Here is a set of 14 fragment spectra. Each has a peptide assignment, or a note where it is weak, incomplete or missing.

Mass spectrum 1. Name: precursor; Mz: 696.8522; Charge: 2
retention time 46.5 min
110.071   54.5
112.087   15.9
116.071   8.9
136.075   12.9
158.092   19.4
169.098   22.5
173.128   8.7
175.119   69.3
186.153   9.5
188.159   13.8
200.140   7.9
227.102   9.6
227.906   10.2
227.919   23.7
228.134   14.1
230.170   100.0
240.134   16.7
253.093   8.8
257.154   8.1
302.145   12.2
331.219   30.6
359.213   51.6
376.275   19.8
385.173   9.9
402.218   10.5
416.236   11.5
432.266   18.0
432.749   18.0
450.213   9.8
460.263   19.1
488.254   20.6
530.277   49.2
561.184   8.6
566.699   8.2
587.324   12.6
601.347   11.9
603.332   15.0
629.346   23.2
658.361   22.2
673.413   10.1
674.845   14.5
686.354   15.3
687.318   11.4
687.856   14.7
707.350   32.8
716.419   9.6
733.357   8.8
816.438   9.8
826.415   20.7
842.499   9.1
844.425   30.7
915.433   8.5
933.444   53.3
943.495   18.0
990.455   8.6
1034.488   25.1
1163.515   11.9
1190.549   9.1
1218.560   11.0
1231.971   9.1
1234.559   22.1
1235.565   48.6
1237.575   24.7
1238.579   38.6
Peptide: [+229.1629]-ETPEGTVMSGR [probable]
Cleavages seen: 6 of 10
Protein match: Unconventional myosin-IXa (MYO9A, B2RTY4)
Species: Homo sapiens
What each peak is: 230.170 (cleaved tag), 175.119 (y1), 933.444 (y9), 359.213 (b1), 707.350 (y7), 844.425 (b6), 331.219 (a1), 1034.488 (y10), 658.361 (a4), 826.415 (b6-H2O), 158.092 (y1-NH3), 460.263 (b2), 943.495 (b7), 432.266 (a2), 112.087 (immonium R-NH3), 686.354 (b4), 302.145 (y3-NH3), 385.173 (int(TPEG)), 450.213 (y4), 915.433 (y9-H2O)

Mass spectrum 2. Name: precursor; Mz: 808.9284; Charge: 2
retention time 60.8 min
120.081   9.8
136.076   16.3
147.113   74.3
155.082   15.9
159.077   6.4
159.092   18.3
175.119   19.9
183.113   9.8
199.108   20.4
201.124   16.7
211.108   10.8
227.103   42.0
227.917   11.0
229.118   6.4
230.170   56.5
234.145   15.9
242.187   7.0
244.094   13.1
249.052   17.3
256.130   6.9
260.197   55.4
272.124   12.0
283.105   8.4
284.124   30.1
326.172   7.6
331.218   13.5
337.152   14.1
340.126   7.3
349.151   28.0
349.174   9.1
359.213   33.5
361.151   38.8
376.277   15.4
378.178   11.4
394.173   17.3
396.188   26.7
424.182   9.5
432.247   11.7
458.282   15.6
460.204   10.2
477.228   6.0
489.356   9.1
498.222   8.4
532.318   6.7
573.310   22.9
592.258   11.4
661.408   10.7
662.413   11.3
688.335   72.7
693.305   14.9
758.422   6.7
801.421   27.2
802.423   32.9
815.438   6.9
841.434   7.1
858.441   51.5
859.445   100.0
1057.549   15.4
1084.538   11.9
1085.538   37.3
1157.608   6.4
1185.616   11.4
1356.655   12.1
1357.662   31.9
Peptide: not identified

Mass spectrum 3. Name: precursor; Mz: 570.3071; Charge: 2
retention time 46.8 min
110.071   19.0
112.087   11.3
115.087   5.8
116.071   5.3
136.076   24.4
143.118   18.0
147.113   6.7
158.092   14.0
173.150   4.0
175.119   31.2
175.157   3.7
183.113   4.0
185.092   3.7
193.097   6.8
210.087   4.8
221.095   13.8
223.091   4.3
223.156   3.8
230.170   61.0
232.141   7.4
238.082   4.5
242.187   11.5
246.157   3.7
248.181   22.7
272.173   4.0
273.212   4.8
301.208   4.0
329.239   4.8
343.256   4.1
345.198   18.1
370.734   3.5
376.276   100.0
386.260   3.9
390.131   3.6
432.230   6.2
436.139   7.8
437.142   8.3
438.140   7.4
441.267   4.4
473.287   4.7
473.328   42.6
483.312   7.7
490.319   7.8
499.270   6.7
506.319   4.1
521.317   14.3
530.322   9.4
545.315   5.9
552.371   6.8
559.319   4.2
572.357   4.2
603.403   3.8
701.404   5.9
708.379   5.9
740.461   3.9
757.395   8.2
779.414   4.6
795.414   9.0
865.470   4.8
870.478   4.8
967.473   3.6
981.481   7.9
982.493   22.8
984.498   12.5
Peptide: no peptide assigned

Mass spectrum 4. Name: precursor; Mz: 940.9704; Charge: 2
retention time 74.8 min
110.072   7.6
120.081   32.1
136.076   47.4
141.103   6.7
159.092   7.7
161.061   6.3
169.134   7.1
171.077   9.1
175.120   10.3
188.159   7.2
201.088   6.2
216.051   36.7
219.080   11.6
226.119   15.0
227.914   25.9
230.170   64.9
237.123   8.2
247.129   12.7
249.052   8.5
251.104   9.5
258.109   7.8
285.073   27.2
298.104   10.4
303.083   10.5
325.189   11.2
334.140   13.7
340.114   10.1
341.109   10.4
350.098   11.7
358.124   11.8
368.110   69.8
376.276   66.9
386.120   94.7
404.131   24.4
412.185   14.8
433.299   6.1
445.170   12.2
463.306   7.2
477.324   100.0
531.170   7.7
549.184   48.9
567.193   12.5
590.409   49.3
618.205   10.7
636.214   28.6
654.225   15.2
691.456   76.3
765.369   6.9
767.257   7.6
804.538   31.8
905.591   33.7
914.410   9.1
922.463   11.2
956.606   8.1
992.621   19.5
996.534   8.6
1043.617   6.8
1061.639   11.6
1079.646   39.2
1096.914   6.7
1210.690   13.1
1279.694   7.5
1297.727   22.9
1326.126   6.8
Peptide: no peptide assigned

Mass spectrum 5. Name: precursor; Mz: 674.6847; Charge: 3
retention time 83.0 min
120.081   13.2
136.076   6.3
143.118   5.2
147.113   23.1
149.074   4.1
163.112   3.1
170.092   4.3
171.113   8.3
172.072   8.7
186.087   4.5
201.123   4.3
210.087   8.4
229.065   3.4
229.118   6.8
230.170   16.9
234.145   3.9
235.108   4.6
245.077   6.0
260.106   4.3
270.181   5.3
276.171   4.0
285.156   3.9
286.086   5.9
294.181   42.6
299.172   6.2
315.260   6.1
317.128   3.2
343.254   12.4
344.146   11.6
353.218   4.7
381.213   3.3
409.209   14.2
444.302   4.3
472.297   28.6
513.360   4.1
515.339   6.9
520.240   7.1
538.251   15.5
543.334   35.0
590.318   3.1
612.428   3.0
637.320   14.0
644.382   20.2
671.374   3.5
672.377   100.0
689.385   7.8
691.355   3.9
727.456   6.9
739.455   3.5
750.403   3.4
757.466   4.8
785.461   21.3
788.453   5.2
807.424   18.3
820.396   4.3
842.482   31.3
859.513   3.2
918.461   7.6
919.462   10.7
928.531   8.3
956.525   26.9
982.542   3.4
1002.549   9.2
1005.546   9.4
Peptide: no peptide assigned

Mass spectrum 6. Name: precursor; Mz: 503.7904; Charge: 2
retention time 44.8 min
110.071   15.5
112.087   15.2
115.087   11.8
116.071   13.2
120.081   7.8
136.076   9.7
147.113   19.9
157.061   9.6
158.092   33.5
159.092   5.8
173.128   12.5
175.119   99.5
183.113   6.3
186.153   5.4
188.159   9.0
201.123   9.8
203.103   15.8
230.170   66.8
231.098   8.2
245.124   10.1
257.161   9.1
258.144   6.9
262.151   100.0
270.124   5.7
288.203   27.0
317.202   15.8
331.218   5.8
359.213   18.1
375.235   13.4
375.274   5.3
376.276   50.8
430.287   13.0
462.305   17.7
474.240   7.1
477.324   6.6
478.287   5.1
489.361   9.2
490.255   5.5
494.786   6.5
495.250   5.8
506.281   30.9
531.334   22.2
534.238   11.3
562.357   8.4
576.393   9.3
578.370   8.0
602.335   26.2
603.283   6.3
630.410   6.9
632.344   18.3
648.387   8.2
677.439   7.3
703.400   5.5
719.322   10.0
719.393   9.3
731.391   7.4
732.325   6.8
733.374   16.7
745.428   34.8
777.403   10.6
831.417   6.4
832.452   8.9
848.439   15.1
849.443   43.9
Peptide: [+229.1629]-SVTDSIR [likely]
What each peak is: 175.119 (y1), 230.170 (cleaved tag), 158.092 (y1-NH3), 288.203 (y2), 632.344 (b4), 317.202 (b1), 112.087 (immonium R-NH3), 375.235 (y3), 494.786 (p-H2O++)

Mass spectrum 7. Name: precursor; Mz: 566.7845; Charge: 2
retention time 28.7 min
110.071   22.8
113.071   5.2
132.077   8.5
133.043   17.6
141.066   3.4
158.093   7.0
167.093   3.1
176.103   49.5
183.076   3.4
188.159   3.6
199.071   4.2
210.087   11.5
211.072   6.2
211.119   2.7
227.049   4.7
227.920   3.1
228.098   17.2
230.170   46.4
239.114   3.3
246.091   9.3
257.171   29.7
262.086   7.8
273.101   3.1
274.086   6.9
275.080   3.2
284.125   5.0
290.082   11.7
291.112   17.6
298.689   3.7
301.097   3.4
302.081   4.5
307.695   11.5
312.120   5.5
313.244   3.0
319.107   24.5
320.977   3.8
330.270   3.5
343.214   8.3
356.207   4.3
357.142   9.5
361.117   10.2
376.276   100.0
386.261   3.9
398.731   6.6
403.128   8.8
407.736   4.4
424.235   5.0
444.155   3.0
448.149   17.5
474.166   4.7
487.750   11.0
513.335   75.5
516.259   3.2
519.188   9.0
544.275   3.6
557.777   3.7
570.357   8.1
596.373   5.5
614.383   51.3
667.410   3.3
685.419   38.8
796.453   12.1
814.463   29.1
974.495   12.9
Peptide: none found

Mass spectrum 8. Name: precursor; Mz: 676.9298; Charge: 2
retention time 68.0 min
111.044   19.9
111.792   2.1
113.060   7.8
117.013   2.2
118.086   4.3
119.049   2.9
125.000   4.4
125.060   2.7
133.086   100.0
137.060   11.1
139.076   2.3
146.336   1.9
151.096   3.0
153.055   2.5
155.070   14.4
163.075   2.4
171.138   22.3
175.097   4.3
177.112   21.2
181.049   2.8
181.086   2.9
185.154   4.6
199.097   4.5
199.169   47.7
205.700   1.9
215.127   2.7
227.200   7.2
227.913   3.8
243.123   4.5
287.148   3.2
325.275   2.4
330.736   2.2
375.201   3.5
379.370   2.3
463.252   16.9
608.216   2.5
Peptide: no peptide assigned

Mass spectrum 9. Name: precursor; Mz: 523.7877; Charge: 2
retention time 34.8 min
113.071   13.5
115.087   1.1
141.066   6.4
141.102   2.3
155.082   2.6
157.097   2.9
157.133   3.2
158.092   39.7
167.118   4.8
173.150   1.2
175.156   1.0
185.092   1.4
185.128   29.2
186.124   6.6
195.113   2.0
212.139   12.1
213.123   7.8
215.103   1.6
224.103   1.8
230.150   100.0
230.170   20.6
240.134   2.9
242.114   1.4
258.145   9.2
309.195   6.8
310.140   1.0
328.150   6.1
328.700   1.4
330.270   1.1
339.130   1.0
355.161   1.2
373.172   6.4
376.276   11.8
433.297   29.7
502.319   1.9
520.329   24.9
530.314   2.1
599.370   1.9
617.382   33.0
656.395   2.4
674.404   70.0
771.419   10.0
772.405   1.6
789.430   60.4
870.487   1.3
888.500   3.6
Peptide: [+42.0106]-AGTSAPGSK[+229.1629] [possible]
What each peak is: 617.382 (y4), 520.329 (y3), 230.170 (cleaved tag), 376.276 (y1), 309.195 (y4++), 599.370 (y4-H2O), 502.319 (y3-H2O)

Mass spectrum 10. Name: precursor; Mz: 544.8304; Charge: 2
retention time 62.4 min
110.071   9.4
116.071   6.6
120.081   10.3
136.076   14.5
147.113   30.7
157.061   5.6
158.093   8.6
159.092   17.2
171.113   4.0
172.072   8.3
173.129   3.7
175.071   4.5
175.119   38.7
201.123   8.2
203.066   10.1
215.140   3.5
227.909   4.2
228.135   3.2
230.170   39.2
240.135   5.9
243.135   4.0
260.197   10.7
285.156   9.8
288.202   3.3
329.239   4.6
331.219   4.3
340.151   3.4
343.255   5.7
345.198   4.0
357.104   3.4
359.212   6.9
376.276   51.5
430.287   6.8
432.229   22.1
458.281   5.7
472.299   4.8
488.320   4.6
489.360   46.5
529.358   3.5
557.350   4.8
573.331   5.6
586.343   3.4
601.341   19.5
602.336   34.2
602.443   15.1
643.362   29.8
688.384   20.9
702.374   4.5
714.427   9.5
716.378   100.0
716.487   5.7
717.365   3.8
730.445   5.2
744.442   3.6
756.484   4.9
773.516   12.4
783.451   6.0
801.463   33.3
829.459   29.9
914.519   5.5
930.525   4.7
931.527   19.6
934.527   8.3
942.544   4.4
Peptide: [+229.1629]-ELEISLR [probable]
Cleavages seen: 6 of 6
What each peak is: 230.170 (cleaved tag), 175.119 (y1), 801.463 (b5), 601.341 (b3), 714.427 (b4), 158.093 (y1-NH3), 359.212 (b1), 783.451 (b5-H2O), 730.445 (y6), 472.299 (b2), 488.320 (y4), 331.219 (a1), 288.202 (y2)

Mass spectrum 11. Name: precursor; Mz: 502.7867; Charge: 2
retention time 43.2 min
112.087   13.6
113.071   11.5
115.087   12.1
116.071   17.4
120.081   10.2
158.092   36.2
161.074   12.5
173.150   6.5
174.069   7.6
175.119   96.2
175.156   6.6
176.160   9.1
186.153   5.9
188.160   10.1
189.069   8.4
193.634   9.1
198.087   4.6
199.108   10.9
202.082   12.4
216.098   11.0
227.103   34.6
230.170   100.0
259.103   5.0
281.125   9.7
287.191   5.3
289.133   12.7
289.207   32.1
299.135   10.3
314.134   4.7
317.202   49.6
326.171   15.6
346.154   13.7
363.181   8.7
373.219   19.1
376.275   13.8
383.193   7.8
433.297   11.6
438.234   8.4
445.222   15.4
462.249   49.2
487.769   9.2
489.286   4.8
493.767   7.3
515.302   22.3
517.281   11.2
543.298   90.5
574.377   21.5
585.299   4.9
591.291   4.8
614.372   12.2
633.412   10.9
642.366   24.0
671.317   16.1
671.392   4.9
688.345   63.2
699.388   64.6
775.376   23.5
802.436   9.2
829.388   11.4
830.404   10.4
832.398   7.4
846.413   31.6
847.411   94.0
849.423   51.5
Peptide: no peptide assigned

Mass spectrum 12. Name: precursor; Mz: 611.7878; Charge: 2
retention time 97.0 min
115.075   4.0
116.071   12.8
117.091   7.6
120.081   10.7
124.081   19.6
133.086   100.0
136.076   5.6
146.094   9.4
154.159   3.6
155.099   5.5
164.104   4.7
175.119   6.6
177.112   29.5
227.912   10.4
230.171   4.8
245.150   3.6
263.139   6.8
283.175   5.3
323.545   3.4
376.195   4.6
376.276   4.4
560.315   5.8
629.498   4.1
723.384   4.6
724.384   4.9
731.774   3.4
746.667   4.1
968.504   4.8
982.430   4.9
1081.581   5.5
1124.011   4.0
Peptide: not identified

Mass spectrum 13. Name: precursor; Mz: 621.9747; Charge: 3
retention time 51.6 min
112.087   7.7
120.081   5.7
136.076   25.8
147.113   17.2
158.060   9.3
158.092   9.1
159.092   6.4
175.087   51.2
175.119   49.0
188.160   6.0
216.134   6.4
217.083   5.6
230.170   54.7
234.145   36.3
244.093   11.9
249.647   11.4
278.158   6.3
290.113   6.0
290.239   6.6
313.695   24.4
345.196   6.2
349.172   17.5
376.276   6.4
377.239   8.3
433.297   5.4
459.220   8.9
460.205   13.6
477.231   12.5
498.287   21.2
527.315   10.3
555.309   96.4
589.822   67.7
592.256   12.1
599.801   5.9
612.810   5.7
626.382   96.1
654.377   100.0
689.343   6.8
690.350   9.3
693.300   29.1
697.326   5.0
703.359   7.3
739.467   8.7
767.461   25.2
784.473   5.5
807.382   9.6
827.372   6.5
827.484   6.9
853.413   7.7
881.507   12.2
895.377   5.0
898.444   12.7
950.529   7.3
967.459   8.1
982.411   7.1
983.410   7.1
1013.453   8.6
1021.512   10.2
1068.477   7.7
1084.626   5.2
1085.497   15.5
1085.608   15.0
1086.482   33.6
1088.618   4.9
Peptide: no confident match

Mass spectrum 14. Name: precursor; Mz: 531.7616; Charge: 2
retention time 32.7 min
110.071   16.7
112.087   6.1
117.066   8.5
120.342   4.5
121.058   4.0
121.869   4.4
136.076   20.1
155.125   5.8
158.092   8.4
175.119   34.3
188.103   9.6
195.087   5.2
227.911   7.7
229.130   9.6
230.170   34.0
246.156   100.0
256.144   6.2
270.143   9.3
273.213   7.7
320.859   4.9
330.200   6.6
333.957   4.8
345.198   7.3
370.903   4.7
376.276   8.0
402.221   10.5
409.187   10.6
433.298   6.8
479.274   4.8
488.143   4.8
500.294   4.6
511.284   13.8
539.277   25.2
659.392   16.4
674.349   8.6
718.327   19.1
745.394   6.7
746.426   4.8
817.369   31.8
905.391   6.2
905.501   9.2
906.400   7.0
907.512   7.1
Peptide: [+229.1629]-DGHYDAR [possible]
What each peak is: 246.156 (y2), 175.119 (y1), 230.170 (cleaved tag), 817.369 (b5), 539.277 (b3), 136.076 (immonium Y), 718.327 (y6), 110.071 (immonium H), 511.284 (a3), 409.187 (b5++), 402.221 (b2), 229.130 (y2-NH3), 158.092 (y1-NH3), 345.198 (b1), 112.087 (immonium R-NH3), 195.087 (int(GH))

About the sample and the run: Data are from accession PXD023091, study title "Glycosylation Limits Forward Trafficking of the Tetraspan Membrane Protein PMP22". The sample originates from Homo sapiens. The sample: strain: HEK293; material: cell lysate; treatment: anti-myc co-immunoprecipitation (PMP22 bait); extract: anti-myc immunoprecipitate; method: TMT 6-plex, MudPIT LC-MS/MS. Enzyme: trypsin. Fragmentation by HCD.